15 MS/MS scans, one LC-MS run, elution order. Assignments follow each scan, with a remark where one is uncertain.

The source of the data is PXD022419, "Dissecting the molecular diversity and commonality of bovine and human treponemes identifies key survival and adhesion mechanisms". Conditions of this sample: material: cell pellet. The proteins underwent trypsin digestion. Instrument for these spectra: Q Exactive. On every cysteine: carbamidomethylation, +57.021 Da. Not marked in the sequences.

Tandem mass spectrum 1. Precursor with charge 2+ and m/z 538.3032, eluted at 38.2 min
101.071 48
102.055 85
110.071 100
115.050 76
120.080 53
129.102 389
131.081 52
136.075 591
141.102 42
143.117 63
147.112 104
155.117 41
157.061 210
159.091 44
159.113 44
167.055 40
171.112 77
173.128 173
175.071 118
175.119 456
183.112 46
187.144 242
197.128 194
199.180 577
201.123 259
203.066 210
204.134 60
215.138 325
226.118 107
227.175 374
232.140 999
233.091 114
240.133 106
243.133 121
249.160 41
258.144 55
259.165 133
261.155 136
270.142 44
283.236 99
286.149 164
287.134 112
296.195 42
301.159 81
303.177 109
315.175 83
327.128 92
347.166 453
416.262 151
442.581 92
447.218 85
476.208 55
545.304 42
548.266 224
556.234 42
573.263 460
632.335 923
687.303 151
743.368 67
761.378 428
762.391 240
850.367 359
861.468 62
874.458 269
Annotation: y1+ (147.11), y2+ (261.16), y4+ (447.22), y5+ (548.27), y7+ (762.39), y8+ (861.47), b2+ (215.14), y1-H2O+ (129.10), b2-H2O+ (197.13), b3-H2O+ (296.20), a2+ (187.14), Imm-E (102.06)
Assignment: ITVTITGENK (prob. 90%)
Modified residues: none | Formula: C46H82N12O17 | Cleavages seen: 6 of 9

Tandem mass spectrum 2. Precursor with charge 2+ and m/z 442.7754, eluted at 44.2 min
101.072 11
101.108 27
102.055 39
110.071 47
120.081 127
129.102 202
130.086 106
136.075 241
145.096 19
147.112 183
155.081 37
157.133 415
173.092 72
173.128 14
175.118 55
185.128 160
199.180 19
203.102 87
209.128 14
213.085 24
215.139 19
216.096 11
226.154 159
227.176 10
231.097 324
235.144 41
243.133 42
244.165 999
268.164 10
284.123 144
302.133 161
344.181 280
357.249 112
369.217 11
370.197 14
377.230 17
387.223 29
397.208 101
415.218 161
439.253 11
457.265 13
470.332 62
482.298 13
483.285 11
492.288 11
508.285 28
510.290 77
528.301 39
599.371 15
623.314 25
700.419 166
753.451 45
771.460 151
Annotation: y1+ (147.11), y2+ (244.17), y3+ (357.25), y4+ (470.33), y5+ (599.37), y6+ (700.42), y7+ (771.46), b2+ (185.13), b4+ (415.22), b5+ (528.30), y1-H2O+ (129.10), y1-NH3+ (130.09), y2-H2O+ (226.15), y7-H2O+ (753.45), y7-H2O++ (377.23), b3-H2O+ (268.16), b4-H2O+ (397.21), b5-H2O+ (510.29), a2+ (157.13), a4+ (387.22), int AT-CO (145.10), int AT-H2O (155.08), int AT (173.09), int LL-CO (199.18), int TE-CO (203.10), int TE-H2O (213.09), int EL-CO (215.14), int LL (227.18), int TE (231.10), int EL (243.13), int ATE-H2O (284.12), int ATE (302.13), int TEL (344.18), int TELL (457.27), Imm-K (101.11), Imm-E (102.06)
Assignment: IATELLPK (prob. 99%)
Modified residues: none | Formula: C41H73N9O12 | Cleavages seen: 7 of 7

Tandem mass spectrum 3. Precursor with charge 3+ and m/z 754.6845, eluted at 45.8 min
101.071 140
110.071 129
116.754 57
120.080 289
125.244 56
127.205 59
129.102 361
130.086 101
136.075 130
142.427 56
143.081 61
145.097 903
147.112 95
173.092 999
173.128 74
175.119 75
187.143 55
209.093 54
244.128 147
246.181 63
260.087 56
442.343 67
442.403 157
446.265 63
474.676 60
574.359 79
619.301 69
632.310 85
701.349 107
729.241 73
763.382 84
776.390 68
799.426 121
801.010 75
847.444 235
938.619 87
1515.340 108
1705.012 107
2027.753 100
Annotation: y1+ (147.11), y2+ (246.18), y4+ (446.27), y5+ (574.36), y8+ (847.44), y14++ (763.38), b2+ (173.09), b3+ (244.13), y1-H2O+ (129.10), y1-NH3+ (130.09), a2+ (145.10), int AA (143.08), int SDG (260.09), Imm-F (120.08), Imm-Y (136.08)
Assignment: TAASDGSFASEYEVASDKAEVK (prob. 90%)
Modified residues: none | Formula: C96H148N24O39 | Cleavages seen: 8 of 21

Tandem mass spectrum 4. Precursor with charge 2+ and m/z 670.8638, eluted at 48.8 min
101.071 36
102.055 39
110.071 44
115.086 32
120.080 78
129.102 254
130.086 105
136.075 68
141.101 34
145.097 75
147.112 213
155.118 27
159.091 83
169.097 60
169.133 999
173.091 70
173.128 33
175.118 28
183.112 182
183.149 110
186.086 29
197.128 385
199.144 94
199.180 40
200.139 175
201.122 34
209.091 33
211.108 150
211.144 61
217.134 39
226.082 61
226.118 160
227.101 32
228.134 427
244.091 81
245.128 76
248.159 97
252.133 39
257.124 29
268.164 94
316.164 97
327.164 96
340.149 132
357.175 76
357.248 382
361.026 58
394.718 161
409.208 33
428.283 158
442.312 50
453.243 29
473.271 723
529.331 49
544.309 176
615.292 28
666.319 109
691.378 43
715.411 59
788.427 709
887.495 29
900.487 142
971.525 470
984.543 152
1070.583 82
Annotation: y1+ (147.11), y2+ (248.16), y4+ (473.27), y5+ (544.31), y6+ (691.38), y7+ (788.43), y7++ (394.72), y8+ (887.50), y9+ (984.54), b2+ (228.13), b3+ (357.18), y1-H2O+ (129.10), y1-NH3+ (130.09), b2-NH3+ (211.11), b3-NH3+ (340.15), a2+ (200.14), int PFA (316.16), int PQT (327.16), Imm-Q (101.07), Imm-E (102.06), Imm-F (120.08)
Assignment: LNEPVPFAPQTK (prob. 99%)
Modified residues: none | Formula: C62H97N15O18 | Cleavages seen: 9 of 11

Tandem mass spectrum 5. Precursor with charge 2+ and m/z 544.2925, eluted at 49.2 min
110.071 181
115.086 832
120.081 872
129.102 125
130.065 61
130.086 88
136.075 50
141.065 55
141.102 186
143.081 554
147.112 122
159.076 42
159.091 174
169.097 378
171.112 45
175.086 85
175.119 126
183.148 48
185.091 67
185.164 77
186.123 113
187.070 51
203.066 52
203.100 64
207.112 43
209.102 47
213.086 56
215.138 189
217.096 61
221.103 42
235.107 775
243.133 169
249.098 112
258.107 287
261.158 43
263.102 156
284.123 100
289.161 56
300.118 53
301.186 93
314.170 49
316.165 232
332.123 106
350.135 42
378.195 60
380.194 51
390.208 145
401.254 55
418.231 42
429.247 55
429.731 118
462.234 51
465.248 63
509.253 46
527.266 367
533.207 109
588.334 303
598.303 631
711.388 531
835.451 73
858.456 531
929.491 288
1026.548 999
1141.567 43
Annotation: y1+ (147.11), y4+ (378.20), y6+ (588.33), b2+ (243.13), b3+ (314.17), y1-H2O+ (129.10), y1-NH3+ (130.09), a2+ (215.14), Imm-W (159.09)
Assignment: IEAWPISGSK (prob. 90%)
Modified residues: none | Formula: C50H78N12O15 | Cleavages seen: 5 of 9

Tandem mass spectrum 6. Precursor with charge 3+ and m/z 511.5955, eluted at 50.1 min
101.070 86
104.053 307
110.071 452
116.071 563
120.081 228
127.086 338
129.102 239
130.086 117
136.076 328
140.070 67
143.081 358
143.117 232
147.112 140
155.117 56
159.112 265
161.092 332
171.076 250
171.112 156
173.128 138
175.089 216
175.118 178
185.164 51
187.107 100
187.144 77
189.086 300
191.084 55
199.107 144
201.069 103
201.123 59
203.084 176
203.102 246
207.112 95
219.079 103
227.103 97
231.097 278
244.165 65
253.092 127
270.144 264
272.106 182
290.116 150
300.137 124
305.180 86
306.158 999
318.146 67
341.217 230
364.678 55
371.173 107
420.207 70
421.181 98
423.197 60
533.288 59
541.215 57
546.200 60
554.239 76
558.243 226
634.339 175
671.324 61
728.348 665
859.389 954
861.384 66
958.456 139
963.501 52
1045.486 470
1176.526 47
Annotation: y1+ (147.11), y9+ (963.50), b2+ (231.10), b6+ (671.32), b7+ (728.35), y1-H2O+ (129.10), y1-NH3+ (130.09), a2+ (203.10), Imm-H (110.07), Imm-F (120.08)
Assignment: TEIPETGGFAHFVK (prob. 90%)
Modified residues: none | Formula: C71H105N17O21 | Cleavages seen: 5 of 13
Likely also present: STVAMSVMGLHDMR [z=3] - y1+ (175.12), b2+ (189.09), y2+ (306.16), y3+ (421.18), y4+ (558.24), y7+ (859.39), y8+ (958.46), y9+ (1045.49), y10+ (1176.53)

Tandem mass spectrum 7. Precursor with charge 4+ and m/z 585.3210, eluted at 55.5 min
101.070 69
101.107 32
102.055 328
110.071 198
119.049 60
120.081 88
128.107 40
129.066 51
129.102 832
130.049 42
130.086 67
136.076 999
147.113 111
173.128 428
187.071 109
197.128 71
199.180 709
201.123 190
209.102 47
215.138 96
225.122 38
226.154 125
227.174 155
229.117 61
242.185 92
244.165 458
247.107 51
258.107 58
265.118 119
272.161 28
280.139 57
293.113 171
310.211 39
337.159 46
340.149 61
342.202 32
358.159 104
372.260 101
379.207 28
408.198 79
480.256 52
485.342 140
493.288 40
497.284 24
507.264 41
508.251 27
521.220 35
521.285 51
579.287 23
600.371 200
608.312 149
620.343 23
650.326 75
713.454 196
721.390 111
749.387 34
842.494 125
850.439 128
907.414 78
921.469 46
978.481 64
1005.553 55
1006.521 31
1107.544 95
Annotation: y1+ (147.11), y2+ (244.17), y3+ (372.26), y4+ (485.34), y5+ (600.37), y6+ (713.45), y7+ (842.49), y8+ (1005.55), b2+ (227.17), y1-H2O+ (129.10), y1-NH3+ (130.09), y2-H2O+ (226.15), b3-H2O+ (310.21), a2+ (199.18), int AG (129.07), int TV-CO (173.13), int GE (187.07), int LT-H2O (197.13), int TV (201.12), int AH (209.10), int LT (215.14), int LD (229.12), int LK (242.19), int EAG (258.11), int EY-CO (265.12), int TVA (272.16), int AAH (280.14), int EY (293.11), int AHQ (337.16), int ELD-H2O (340.15), int LDL (342.20), int ELD (358.16), int HQI (379.21), int AAHQ (408.20), int HQIE (508.25), int YELD (521.22), Imm-Q (101.07), Imm-K (101.11), Imm-E (102.06), Imm-H (110.07), Imm-Y (136.08)
Assignment: LLTVAAHQIEAGEYELDLKPK (prob. 90%)
Modified residues: none | Formula: C106H172N26O33 | Cleavages seen: 9 of 20

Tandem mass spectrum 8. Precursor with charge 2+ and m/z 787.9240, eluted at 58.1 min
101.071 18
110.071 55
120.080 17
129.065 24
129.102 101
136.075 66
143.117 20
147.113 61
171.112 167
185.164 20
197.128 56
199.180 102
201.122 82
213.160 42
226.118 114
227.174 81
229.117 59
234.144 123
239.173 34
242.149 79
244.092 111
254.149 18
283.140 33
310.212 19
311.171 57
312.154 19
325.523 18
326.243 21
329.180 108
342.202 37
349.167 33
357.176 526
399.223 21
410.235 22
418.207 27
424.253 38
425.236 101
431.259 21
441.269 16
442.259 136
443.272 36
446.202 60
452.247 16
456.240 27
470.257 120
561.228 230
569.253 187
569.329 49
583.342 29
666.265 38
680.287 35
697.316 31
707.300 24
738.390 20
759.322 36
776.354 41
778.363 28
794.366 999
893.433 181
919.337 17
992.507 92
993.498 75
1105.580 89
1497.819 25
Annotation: y1+ (147.11), y2+ (234.14), y3+ (349.17), y5+ (569.25), y6+ (697.32), y7+ (794.37), y8+ (893.43), y9+ (992.51), y10+ (1105.58), b2+ (171.11), b3+ (242.15), b4+ (357.18), b5+ (470.26), b6+ (583.34), y1-H2O+ (129.10), y6-NH3+ (680.29), y7-H2O+ (776.35), b5-H2O+ (452.25), a2+ (143.12), a4+ (329.18), int GA (129.07), int IV-CO (185.16), int VP (197.13), int II-CO (199.18), int DI-CO (201.12), int IV (213.16), int PQ (226.12), int II (227.17), int DI (229.12), int GAD (244.09), int PQG (283.14), int IIV (326.24), int DII (342.20), int VVPQ (424.25), int DIIV (441.27), int PQGY (446.20), int PQGYD (561.23), Imm-Q (101.07), Imm-Y (136.08)
Assignment: LGADIIVVPQGYDSK (prob. 99%)
Modified residues: none | Formula: C71H115N17O23 | Cleavages seen: 12 of 14

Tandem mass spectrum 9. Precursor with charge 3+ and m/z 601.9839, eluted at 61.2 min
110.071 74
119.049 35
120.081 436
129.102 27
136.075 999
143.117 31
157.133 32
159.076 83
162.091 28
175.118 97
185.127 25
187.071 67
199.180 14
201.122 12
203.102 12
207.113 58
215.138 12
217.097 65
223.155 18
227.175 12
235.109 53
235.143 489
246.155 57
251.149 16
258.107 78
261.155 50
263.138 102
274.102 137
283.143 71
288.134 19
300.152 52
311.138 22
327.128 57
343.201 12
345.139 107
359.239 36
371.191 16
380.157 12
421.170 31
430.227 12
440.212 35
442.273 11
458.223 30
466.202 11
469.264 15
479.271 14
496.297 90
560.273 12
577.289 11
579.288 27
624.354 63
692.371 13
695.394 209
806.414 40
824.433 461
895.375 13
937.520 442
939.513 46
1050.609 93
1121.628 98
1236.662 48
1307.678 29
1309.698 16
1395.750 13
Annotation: y1+ (175.12), y2+ (246.16), y3+ (359.24), y4+ (496.30), y5+ (624.35), y6+ (695.39), y7+ (824.43), y8+ (937.52), y8++ (469.26), y9+ (1050.61), y10+ (1121.63), y11+ (1236.66), b2+ (263.14), y4-NH3+ (479.27), a2+ (235.14), int AL-CO (157.13), int SA (159.08), int AL (185.13), int AD (187.07), int LI-CO (199.18), int FS-CO (207.11), int FS-H2O (217.10), int HI-CO (223.16), int LI (227.18), int FS (235.11), int HI (251.15), int ADA (258.11), int SAD (274.10), int YF-CO (283.14), int DAL (300.15), int YF (311.14), int SADA (345.14), int ADAL (371.19), int FSAD (421.17), int EAQH (466.20), Imm-H (110.07), Imm-F (120.08), Imm-Y (136.08)
Assignment: VYFSADALIEAQHIAR (prob. 99%)
Modified residues: none | Formula: C82H126N22O24 | Cleavages seen: 12 of 15

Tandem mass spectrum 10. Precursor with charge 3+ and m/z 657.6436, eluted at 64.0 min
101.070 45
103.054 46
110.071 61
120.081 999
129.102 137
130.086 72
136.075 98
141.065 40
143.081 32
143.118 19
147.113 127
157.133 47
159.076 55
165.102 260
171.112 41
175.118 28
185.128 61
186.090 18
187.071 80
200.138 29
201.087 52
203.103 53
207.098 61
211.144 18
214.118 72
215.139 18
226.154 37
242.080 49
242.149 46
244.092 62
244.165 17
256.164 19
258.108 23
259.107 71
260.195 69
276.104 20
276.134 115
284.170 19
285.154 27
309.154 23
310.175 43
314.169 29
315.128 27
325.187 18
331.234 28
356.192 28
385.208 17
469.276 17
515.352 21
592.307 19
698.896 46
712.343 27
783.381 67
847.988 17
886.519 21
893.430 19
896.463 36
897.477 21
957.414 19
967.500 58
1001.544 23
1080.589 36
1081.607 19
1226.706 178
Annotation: y1+ (147.11), y2+ (310.18), b2+ (187.07), b3+ (258.11), y1-H2O+ (129.10), y1-NH3+ (130.09), y5-CH4SO+ (592.31), a2+ (159.08), Imm-Q (101.07), Imm-Y (136.08)
Assignment: GEAELAIAMQDSVM(+15.99)QAYK (prob. 30%); or GEAELAIAM(+15.99)QDSVMQAYK (prob. 30%); or anything else (prob. 40%)
The fragments leave the site open.
Likely also present: FQAAVNLPKDELEALALK [z=3] - y2+ (260.20), b2+ (276.13), y3+ (331.23), y5+ (515.35), y8+ (886.52), y11+ (1226.71)

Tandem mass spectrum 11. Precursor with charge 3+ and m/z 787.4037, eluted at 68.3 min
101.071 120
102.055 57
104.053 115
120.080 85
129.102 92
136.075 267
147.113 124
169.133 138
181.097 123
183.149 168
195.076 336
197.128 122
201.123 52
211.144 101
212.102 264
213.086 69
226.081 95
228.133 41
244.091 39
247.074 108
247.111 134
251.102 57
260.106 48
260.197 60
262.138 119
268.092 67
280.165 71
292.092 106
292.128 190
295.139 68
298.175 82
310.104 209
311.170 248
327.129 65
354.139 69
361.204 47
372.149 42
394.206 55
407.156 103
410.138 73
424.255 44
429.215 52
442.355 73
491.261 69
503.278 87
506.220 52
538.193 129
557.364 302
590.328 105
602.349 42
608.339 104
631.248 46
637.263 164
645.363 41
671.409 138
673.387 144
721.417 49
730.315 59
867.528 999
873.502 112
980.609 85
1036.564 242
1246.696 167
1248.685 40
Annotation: y1+ (147.11), y2+ (260.20), y5+ (557.36), y6+ (671.41), y8+ (867.53), y9+ (980.61), b2+ (247.07), b3+ (410.14), b4+ (538.19), b5+ (637.26), y1-H2O+ (129.10), int PTV-H2O (280.17), int PTV (298.18), int PVN (311.17), int QNE-H2O (354.14), int QNE (372.15), int DYQ (407.16), int LPVN (424.26), int DYQV (506.22), int PVNPTV (608.34), Imm-Q (101.07), Imm-E (102.06), Imm-M (104.05), Imm-Y (136.08)
Assignment: MDYQVMQQNELLPVNPTVIK (prob. 99%)
Modified residues: none | Formula: C104H170N26O32S2 | Cleavages seen: 10 of 19
Likely also present: NPDPIYSLAVAAVDK [z=2] - b2+ (212.10), y2+ (262.14), b3+ (327.13), y3+ (361.20), y5+ (503.28), y6+ (602.35), y7+ (673.39), y9+ (873.50), y10+ (1036.56), y12+ (1246.70)

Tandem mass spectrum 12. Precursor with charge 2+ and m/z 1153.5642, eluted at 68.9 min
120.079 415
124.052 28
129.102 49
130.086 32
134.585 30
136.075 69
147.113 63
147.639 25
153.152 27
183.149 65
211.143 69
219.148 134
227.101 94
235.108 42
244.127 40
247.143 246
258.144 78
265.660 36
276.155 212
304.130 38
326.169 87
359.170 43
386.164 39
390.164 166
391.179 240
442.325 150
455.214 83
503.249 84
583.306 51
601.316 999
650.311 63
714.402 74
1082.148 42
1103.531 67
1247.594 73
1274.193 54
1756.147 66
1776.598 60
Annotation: y1+ (147.11), y2+ (276.16), y3+ (391.18), y5+ (601.32), y6+ (714.40), b2+ (247.14), y1-H2O+ (129.10), y1-NH3+ (130.09), y2-H2O+ (258.14), y5-H2O+ (583.31), a2+ (219.15), int LP-CO (183.15), int LP (211.14), int PE (227.10), int FS (235.11), int PID (326.17), int PEY (390.16), int PIDE (455.21), int PEYL (503.25), Imm-F (120.08), Imm-Y (136.08)
Assignment: FVFSSSAAVYGSPEYLPIDEK (prob. 90%)
Modified residues: none | Formula: C108H156N22O34 | Cleavages seen: 6 of 20

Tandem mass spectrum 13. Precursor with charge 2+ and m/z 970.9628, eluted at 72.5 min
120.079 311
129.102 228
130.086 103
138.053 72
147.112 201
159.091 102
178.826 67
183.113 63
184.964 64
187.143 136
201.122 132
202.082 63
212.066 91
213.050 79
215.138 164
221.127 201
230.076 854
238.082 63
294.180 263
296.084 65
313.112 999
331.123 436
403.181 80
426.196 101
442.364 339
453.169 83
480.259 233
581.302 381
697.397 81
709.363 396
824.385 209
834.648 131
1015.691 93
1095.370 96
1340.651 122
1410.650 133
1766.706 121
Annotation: y1+ (147.11), y2+ (294.18), y3+ (480.26), y4+ (581.30), y6+ (709.36), y7+ (824.39), b2+ (230.08), b3+ (331.12), y1-H2O+ (129.10), y1-NH3+ (130.09), b2-H2O+ (212.07), b2-NH3+ (213.05), b3-H2O+ (313.11), b4-H2O+ (426.20), a2+ (202.08), int LS-H2O (183.11), int TL-CO (187.14), int LS (201.12), int TL (215.14), int SSLD (403.18), Imm-F (120.08), Imm-W (159.09)
Assignment: NDTLSASSLDLDGATWFK (prob. 90%)
Modified residues: none | Formula: C85H129N21O31 | Cleavages seen: 8 of 17

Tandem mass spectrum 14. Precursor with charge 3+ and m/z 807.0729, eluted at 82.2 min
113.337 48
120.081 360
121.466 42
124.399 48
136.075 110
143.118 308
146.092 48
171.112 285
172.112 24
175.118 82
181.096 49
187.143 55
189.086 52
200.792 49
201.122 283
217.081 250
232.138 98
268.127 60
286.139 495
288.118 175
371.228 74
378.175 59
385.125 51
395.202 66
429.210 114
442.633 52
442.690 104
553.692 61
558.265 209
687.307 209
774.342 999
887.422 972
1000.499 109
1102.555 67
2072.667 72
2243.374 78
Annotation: y1+ (175.12), y2+ (232.14), y3+ (395.20), y4+ (558.27), y5+ (687.31), y6+ (774.34), y7+ (887.42), y8+ (1000.50), b2+ (171.11), b3+ (286.14), y3-NH3+ (378.18), b3-H2O+ (268.13), a2+ (143.12), int TS (189.09), int IS (201.12), int SE (217.08), int SEA (288.12), Imm-F (120.08), Imm-Y (136.08)
Assignment: GLDISEAVTSPTFTIISEYYGR (prob. 90%)
Modified residues: none | Formula: C109H167N25O37 | Cleavages seen: 10 of 21

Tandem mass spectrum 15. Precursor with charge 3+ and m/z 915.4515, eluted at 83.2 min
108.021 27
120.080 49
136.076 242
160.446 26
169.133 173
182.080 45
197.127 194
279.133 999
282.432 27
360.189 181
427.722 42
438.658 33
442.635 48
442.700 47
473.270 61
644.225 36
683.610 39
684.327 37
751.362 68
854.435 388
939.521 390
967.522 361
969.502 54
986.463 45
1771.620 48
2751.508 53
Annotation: y1+ (182.08), y2+ (279.13), b6+ (684.33), b8+ (854.44), b8++ (427.72), b9+ (967.52), a9+ (939.52), int PV-CO (169.13), int PV (197.13), int PVY (360.19), int PVYYLD (751.36), Imm-Y (136.08)
Assignment: SDREPVVAIPVYYLDAYGNITEPY (prob. 60%); or anything else (prob. 40%)